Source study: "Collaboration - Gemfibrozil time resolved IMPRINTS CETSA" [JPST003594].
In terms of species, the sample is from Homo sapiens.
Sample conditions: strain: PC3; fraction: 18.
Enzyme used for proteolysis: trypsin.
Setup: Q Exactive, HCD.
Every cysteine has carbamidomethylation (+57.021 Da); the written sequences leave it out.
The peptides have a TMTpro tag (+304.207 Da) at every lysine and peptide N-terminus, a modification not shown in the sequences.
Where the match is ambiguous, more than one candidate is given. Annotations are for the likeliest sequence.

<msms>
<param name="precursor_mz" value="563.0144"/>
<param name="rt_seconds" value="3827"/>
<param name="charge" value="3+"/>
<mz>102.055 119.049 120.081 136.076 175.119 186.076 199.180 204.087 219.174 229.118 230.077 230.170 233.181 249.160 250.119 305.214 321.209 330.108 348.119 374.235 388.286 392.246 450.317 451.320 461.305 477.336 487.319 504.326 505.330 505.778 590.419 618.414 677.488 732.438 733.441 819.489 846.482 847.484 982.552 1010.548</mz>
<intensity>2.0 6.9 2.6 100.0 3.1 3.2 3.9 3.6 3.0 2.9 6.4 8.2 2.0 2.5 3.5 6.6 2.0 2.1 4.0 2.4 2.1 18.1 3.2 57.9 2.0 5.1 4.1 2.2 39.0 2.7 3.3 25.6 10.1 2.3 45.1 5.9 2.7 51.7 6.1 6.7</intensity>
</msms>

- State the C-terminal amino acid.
  K (lysine).

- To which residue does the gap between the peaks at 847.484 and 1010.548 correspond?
  Gap 163.064: tyrosine (Y), residue mass 163.063.

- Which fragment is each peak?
  451.320 is y1 +K; 677.488 is y3 +LI; 392.246 is b1 +S; 505.330 is b2 +L; 618.414 is b3 +L; 733.441 is b4 +D; 847.484 is b5 +N; 1010.548 is b6 +Y; 487.319 is b2-H2O; 477.336 is a2; 590.419 is a3; 819.489 is a5; 982.552 is a6; 229.118 is internal-LD; 230.077 is internal-DN; 136.076 is imm(Y); 305.214 is tag ion

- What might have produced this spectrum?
  SLLDNYLIK (confidence 0.99)

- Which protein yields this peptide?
  14-3-3 protein gamma (YWHAG, P61981), residues 102 to 110.

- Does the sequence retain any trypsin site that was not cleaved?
  No site was missed.